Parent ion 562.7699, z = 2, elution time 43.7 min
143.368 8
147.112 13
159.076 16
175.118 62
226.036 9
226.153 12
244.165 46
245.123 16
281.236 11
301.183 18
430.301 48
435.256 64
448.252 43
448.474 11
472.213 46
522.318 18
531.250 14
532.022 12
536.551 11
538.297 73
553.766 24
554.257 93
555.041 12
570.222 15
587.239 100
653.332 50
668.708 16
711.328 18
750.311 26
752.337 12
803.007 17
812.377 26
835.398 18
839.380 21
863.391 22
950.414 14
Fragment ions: 175.12: y1; 538.30: y4; 653.33: y5; 839.38: y7; 472.21: b4; 587.24: b5; 750.31: b6; 863.39: b7; 950.41: b8; 245.12: y2-NH3; 570.22: b5-NH3; 553.77: p-H2O 2+; 554.26: p-NH3 2+
Proposed peptides:
1. READDYISR | 99%
Formula: C46H73N15O18
Calculated monoisotopic mass: 1123.5258 Da
Precursor error: -0.5 ppm
From protein: Pseudouridylate synthase (B9G79_09250, A0A1Z3N8H0)
Location: 22-30
Organism: Bdellovibrio bacteriovorus

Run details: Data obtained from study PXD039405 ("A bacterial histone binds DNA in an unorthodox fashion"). The sample: organism: Bdellovibrio bacteriovorus; material: cells; extract: whole cell extract; method: Q Exactive, HCD, 120 min gradient. Digestion: trypsin. Fragmentation was done with HCD.